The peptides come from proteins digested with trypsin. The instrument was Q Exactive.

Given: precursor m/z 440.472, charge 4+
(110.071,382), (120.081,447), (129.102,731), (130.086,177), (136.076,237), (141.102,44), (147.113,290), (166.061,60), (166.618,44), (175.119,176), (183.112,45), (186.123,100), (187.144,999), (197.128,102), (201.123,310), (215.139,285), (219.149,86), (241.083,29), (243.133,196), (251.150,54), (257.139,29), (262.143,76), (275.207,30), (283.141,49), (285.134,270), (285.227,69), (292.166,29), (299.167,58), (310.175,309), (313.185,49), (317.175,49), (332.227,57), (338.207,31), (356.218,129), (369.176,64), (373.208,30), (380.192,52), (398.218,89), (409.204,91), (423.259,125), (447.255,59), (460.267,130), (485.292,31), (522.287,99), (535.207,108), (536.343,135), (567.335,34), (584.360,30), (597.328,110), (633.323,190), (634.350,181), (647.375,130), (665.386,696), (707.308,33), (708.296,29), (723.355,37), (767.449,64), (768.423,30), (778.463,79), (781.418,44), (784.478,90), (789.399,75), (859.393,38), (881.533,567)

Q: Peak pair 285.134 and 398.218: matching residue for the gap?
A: The distance between the peaks is 113.084, which fits the residue mass of leucine or isoleucine (L/I), 113.084.

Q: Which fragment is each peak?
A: immonium H (110.07), immonium F (120.08), y1-18 (129.10), y1-17 (130.09), y1 (147.11), y3^2 (166.62), a2 (257.14), y2 (275.21), b2 (285.13), y3 (332.23), internal HIE (380.19), b3 (398.22), y4 (447.26), y6 (633.32)

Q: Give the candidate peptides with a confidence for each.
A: FHIEEEGKGVGEDGKK [99%]

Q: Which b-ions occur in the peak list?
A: b2 and b3.